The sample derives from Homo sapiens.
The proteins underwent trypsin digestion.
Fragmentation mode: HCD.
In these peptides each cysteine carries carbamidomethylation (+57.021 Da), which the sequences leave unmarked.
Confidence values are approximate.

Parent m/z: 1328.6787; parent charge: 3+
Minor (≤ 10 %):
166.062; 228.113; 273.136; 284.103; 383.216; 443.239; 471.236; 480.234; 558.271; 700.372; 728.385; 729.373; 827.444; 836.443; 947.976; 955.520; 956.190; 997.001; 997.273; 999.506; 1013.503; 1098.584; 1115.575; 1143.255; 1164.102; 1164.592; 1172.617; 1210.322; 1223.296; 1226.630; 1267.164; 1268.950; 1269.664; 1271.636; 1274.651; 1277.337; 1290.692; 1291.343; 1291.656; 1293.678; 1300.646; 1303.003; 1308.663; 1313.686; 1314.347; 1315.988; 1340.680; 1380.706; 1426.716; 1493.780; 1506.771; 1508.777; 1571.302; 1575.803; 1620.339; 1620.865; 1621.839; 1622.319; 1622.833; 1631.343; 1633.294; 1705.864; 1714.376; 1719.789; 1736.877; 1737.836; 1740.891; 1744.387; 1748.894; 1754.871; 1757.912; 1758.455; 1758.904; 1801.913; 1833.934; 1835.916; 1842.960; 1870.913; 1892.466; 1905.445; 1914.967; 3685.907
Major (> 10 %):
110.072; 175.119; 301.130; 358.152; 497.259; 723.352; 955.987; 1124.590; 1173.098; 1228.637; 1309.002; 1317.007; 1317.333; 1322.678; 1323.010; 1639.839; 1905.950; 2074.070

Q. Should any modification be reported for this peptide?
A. No modifications to list.

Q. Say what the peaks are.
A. imm(H) = 110.072, y1+ = 175.119, a2+ = 273.136, b2+ = 301.130, b3+ = 358.152, y3+ = 383.216, a4+ = 443.239, b4+ = 471.236, y4-NH3+ = 480.234, y4+ = 497.259, b5+ = 558.271, y6+ = 723.352, b8+ = 827.444, y7+ = 836.443, y15++ = 955.987, y8+ = 999.506, y16++ = 1013.503, y9+ = 1098.584, b19++ = 1115.575, b20-H2O++ = 1164.102, b20-NH3++ = 1164.592, b20++ = 1173.098, y10+ = 1226.630, y31+++ = 1228.637, b22-H2O++ = 1313.686, b22++ = 1322.678, parent-NH3+++ = 1323.010, y11+ = 1340.680, y24-NH3++ = 1506.771, y13-H2O+ = 1621.839, b27-H2O++ = 1622.319, b27-H2O++ isotope = 1622.833, b27++ = 1631.343, y13+ = 1639.839, y14-NH3+ = 1737.836, b29++ = 1744.387, y29-NH3++ = 1748.894, y14+ = 1754.871, y31-NH3++ = 1833.934, b32++ = 1905.445, b32++ isotope = 1905.950, b18+ = 2074.070

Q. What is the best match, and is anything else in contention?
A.
1. YHGLSGLVQYQMAQLLRDRDWINQVYLPENHAR (prob. 99%)